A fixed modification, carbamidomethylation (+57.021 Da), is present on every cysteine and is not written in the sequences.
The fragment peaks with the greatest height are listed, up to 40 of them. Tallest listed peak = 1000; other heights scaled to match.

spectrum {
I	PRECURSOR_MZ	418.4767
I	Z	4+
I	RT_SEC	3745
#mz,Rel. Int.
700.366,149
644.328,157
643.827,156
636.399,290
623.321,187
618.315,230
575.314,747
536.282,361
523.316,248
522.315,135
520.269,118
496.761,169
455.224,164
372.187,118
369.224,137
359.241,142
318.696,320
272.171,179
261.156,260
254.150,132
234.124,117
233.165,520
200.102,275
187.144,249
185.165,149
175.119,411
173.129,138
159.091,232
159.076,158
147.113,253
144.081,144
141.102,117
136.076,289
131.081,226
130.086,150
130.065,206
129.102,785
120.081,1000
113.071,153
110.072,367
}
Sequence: IGTLEKEHNIFQNK 90%
Cleavages seen: 5 of 13; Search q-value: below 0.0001; From protein: Kinectin (Ktn1, Q61595); Protein's organism: Mus musculus; Measured neutral mass: 1669.878 Da
Annotation: 120.08 imm(F); 129.10 y1-H2O; 110.07 imm(H); 536.28 y4; 261.16 y2; 147.11 y1; 131.08 y2++; 644.33 y10++ iso1; 643.83 y10++; 130.09 y1-NH3; 700.37 y11++; 254.15 b3-H2O; 372.19 y3-NH3

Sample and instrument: The sample comes from Mus musculus. Digestion protease: trypsin.